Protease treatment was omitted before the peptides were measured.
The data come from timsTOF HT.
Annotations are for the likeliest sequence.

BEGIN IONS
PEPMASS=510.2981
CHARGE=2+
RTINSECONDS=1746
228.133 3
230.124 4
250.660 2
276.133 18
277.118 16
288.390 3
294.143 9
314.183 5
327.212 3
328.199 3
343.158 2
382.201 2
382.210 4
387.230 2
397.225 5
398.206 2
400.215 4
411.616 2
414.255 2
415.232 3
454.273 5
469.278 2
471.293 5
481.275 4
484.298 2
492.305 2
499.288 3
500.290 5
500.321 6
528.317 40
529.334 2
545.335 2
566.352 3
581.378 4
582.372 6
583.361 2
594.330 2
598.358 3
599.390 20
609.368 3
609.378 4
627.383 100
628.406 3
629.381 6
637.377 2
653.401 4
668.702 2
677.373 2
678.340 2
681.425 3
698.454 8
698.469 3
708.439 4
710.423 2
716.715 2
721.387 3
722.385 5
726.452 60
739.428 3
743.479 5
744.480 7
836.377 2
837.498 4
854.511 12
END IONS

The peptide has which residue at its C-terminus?
That is phenylalanine (F).

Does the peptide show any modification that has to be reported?
No.

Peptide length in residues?
The peptide has 9 residues.

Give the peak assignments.
228.133: internal VQ | 276.133: y2-H2O+ | 277.118: y2-NH3+ | 294.143: y2+ | 314.183: b3+ | 398.206: b4-NH3+ | 415.232: b4+ | 500.321: a5+ | 528.317: b5+ | 599.390: a6+ | 609.368: b6-H2O+ | 627.383: b6+ | 698.454: a7+ | 708.439: b7-H2O+ | 726.452: b7+ | 854.511: b8+

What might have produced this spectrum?
KGQTLVVQF 99%

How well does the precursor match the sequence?
The calculated m/z comes out at 510.2978, for an error of +0.5 ppm.